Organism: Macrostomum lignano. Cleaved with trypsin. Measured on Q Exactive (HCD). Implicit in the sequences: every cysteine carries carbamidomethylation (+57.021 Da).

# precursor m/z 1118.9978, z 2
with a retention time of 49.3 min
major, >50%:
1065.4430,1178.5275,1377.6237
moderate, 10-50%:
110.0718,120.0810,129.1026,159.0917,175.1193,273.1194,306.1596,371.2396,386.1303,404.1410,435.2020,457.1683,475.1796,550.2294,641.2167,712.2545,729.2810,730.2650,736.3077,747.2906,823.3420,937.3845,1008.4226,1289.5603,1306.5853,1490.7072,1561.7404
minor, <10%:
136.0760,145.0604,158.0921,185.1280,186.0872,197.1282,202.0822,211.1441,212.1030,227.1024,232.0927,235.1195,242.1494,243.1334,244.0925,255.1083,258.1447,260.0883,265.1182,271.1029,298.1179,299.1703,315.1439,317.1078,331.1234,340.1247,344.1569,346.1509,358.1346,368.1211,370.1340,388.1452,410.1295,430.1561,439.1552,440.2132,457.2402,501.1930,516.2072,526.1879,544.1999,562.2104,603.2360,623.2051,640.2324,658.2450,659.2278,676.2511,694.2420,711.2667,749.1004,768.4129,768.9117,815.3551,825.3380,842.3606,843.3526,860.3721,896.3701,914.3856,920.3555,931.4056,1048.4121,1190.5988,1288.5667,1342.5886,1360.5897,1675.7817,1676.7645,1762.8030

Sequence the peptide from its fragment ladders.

Precursor (2+) at m/z 1118.9978: neutral mass 2235.981 Da.

The y series is read from the C-terminus and starts from water plus a proton (19.018):
y1 175.1193: +156.1015 = R
y2 306.1596: +131.0403 = M
y3 435.2020: +129.0424 = E
y4 550.2294: +115.0274 = D
y5 736.3077: +186.0783 = W
y6 823.3420: +87.0343 = S
y7 937.3845: +114.0425 = N
y8 1008.4226: +71.0381 = A
y9 1065.4430: +57.0204 = G
y10 1178.5275: +113.0845 = L/I
y11 1306.5853: +128.0578 = Q
y12 1377.6237: +71.0384 = A
y13 1490.7072: +113.0835 = L/I
y14 1561.7404: +71.0332 = A
y15 1675.7817: +114.0413 = N
y16 1762.8030: +87.0213 = S
Interval from the last y ion to the full peptide (MH+): 474.19 = an open gap

b series, N-terminal end first, starting from the mass of a proton (1.007):
b2 145.0604: +144.0531 = a gap that could be G + S
b3 232.0927: +87.0323 = S
b5 404.1410: +172.0483 = a gap that could be D + G
b6 475.1796: +71.0386 = A
b7 562.2104: +87.0308 = S
b8 676.2511: +114.0407 = N
b9 747.2906: +71.0395 = A
b10 860.3721: +113.0815 = L/I
b11 931.4056: +71.0335 = A

That gives (144.0531 Da)S(172.0483 Da)ASNALAQLGANSWDEMR; these steps do not settle the rest. L is written for L/I.

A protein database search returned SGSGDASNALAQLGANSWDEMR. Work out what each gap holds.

SG accounts for the 144.0531 gap (calc. 144.053).
GD accounts for the 172.0483 gap (calc. 172.048).
Total: 2235.981 Da calculated, 2235.981 Da from the precursor.

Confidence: 99%
Peak labels:
1065.44	y9
1377.62	y12
1178.53	y10
435.20	y3
306.16	y2
1306.59	y11
175.12	y1
1490.71	y13
747.29	b9
386.13	b5-H2O
937.38	y7
457.17	b6-H2O
823.34	y6
550.23	y4
1289.56	y11-NH3
273.12	int(ASN)
730.27	b9-NH3
729.28	b9-H2O
1008.42	y8
159.09	imm(W)
1561.74	y14
404.14	b5
736.31	y5
475.18	b6
344.16	int(ASNA)
260.09	int(SGD)
1675.78	y15
544.20	b7-H2O
843.35	b10-NH3
562.21	b7
860.37	b10
658.25	b8-H2O
659.23	b8-NH3
842.36	b10-H2O
331.12	int(SGDA)
1288.57	y11-H2O
145.06	b2
931.41	b11
920.36	y7-NH3
317.11	int(GSGD)
242.15	int(QL)
388.15	int(DASN)
299.17	int(NAL)
232.09	b3
676.25	b8
202.08	int(SN)
158.09	y1-NH3
914.39	b11-NH3
186.09	int(NA)
1048.41	y9-NH3
1762.80	y16
185.13	int(AL)
244.09	int(GDA)
255.11	int(ASN-H2O)
271.10	b4-H2O
1360.59	y12-NH3